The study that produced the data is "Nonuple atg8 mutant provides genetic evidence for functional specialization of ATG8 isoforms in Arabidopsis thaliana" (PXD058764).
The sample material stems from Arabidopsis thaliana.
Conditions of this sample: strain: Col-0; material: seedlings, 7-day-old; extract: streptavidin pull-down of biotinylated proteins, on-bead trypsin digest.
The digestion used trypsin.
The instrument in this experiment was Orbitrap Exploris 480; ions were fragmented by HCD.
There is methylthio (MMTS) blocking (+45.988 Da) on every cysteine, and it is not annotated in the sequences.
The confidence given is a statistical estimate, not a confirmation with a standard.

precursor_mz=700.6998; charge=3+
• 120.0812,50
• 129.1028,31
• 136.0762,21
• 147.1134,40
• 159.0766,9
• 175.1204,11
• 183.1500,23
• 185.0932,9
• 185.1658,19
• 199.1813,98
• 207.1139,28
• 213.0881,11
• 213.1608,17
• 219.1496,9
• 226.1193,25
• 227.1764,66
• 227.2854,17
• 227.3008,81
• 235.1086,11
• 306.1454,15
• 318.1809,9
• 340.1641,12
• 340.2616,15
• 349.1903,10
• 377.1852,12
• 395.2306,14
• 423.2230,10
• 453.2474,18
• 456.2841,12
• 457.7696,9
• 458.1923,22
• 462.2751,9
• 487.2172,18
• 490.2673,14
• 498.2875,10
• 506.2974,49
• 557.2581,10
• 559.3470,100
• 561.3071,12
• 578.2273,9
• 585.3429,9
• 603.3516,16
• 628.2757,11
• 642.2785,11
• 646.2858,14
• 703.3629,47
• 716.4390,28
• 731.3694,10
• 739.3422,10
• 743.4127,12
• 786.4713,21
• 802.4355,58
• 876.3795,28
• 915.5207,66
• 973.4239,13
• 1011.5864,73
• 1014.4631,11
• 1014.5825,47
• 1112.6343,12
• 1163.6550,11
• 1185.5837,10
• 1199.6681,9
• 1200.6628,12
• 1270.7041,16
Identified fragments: 147.1134 -> y1 +K, 703.3629 -> y6, 802.4355 -> y7 +V, 915.5207 -> y8 +L, 1014.5825 -> y9 +V, 235.1086 -> b2 +SF, 876.3795 -> b9, 973.4239 -> b10 +P, 1185.5837 -> b12 +IV, 129.1028 -> y1-H2O, 456.2841 -> y4-H2O, 646.2858 -> b7-H2O, 207.1139 -> a2, 423.2230 -> internal PDPI, 458.1923 -> internal VNDE, 120.0812 -> immonium F
Rank 1: SFGPSSTPDPIVLVNDEVVK (prob. 90%)
Mods: none; Error: -0.5 ppm; Cleavages seen: 8 of 19; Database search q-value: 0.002; Observed mass: 2099.078 Da; Residues the ladder does not order: S1-F2, G3-D9, N15-V19